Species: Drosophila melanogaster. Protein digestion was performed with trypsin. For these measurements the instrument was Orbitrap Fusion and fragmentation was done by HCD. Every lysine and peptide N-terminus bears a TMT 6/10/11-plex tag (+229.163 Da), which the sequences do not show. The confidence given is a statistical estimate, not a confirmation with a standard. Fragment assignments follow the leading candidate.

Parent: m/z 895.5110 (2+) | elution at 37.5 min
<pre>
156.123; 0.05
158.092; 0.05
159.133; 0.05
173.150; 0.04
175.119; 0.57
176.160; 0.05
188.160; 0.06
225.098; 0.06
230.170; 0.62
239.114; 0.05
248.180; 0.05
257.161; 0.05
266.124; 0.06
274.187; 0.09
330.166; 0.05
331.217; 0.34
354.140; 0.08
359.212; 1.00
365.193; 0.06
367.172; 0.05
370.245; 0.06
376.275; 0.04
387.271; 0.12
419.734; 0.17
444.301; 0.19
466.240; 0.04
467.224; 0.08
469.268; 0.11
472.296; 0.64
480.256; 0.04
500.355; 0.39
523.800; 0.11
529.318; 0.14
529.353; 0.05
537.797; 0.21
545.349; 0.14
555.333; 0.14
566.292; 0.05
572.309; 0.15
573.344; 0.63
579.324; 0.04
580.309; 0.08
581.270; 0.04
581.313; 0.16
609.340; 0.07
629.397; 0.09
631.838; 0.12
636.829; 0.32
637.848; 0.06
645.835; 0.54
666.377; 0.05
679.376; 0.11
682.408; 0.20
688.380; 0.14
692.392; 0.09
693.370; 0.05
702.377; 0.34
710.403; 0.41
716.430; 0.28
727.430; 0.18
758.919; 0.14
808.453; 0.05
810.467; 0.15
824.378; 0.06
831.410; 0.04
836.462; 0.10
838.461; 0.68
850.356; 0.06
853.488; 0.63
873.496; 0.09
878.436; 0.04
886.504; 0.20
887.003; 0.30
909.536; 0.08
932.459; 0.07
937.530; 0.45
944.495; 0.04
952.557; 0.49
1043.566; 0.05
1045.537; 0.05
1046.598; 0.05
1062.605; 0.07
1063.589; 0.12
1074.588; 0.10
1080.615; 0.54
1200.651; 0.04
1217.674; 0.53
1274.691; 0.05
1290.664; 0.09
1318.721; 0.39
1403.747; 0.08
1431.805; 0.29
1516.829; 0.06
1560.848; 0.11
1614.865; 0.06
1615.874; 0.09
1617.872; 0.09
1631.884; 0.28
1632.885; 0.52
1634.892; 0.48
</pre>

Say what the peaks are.
y1+ 175.119
y2+ 274.187
y3+ 387.271
y4+ 500.355
y5+ 629.397
y6+ 716.430
y7+ 853.488
y8+ 952.557
y9+ 1080.615
y10+ 1217.674
y10++ 609.340
y11+ 1318.721
y12+ 1431.805
b1+ 359.212
b2+ 472.296
b3+ 573.344
b4+ 710.403
b5+ 838.461
b6+ 937.530
b6++ 469.268
b7+ 1074.588
b7++ 537.797
b8++ 581.313
b9+ 1290.664
b9++ 645.835
b10+ 1403.747
b10++ 702.377
b11+ 1516.829
b11++ 758.919
b12++ 808.453
y1-NH3+ 158.092
y2-NH3+ 257.161
y3-NH3+ 370.245
y7-NH3+ 836.462
y9-H2O+ 1062.605
y9-NH3+ 1063.589
y10-NH3+ 1200.651
b3-H2O+ 555.333
b4-H2O+ 692.392
b8-H2O++ 572.309
b9-H2O++ 636.829
b10-H2O++ 693.370
a1+ 331.217
a2+ 444.301
a3+ 545.349
a4+ 682.408
a5+ 810.467
a6+ 909.536
a7+ 1046.598
prec-H2O++ 886.504
prec-NH3++ 887.003
internal-HS 225.098
internal-TH 239.114
internal-HQ 266.124
internal-SEI 330.166
internal-HSE 354.140
internal-HQV 365.193
internal-THQ 367.172
internal-THQV 466.240
internal-HSEI 467.224
internal-LTHQ 480.256
intact tag 230.170

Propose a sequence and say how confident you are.
ELTHQVHSEILVR [very strong]

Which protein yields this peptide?
Vinculin (Vinc, O46037), residues 180 to 192.

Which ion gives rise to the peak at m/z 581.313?
m/z 581.313 = b8++; the first 8 residues (ELTHQVHS), charge 2+.